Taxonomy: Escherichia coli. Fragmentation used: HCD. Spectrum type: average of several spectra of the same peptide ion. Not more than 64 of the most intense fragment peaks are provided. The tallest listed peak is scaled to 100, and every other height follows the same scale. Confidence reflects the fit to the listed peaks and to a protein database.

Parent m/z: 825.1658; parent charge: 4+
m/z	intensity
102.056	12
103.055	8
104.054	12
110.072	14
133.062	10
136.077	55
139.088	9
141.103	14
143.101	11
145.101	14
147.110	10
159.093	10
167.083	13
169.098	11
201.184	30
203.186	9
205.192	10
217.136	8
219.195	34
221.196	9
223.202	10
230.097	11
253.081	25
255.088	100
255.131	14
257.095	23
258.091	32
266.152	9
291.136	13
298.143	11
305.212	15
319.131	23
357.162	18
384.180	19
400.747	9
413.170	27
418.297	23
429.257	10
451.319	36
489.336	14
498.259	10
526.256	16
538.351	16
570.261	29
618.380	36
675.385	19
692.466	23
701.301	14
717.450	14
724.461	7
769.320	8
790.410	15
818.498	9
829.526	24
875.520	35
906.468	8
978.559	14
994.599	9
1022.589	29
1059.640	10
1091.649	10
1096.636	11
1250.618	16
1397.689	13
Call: (+304.21)-C(+39.99)VPAEDLIEATSDC(+57.02)GAYVMVHGALK(+304.21) - 0.60
Marked peaks: 451.32 is y1 | 692.47 is y4 | 829.53 is y5 | 1059.64 is y7 | 906.47 is y14++ | 102.06 is imm E | 104.05 is imm M | 110.07 is imm H | 136.08 is imm Y | 305.21 is whole tag